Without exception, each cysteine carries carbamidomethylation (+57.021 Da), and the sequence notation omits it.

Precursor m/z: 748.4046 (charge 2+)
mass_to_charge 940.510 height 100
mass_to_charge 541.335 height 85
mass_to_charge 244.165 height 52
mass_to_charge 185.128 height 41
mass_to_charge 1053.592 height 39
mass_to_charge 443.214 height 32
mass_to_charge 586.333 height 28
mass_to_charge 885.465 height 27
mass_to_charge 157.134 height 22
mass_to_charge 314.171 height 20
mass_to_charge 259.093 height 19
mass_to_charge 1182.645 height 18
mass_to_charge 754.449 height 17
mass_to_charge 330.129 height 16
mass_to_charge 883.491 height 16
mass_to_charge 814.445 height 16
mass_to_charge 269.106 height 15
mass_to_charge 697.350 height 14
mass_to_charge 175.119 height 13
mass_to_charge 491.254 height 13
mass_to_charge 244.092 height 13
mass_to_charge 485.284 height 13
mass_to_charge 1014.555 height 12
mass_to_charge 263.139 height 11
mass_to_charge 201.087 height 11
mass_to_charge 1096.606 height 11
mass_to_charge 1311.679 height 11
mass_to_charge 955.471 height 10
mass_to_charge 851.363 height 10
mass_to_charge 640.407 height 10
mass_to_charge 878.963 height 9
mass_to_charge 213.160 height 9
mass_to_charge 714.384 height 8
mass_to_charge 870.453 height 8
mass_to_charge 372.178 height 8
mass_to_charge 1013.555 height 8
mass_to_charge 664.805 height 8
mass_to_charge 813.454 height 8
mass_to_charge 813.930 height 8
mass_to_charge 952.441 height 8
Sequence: LAEELGENVPSLPK [99%]
Theoretical neutral mass: 1494.7930 Da
Error: +1.1 ppm
Share of listed intensity explained: 68%
Precursor neutral mass: 1494.795 Da
Matched peaks:
| m/z | ion |
|---|---|
| 244.165 | y2 |
| 541.335 | y5 |
| 640.407 | y6 |
| 754.449 | y7 |
| 883.491 | y8 |
| 940.510 | y9 |
| 1053.592 | y10 |
| 1182.645 | y11 |
| 1311.679 | y12 |
| 185.128 | b2 |
| 314.171 | b3 |
| 443.214 | b4 |
| 955.471 | b9 |
| 157.134 | a2 |
| 201.087 | AE internal |
| 244.092 | EN internal |
| 259.093 | EE internal |
| 330.129 | AEE internal |
| 372.178 | EEL internal |

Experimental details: The sample derives from Nicotiana benthamiana. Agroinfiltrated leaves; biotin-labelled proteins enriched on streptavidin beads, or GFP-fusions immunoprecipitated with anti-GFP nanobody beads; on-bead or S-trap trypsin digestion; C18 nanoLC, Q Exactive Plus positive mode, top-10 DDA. The sample: material: leaf; treatment: AZD-8055 (TOR inhibitor); dose: 10 µM. Cleavage enzyme: trypsin. Fragmentation used: HCD.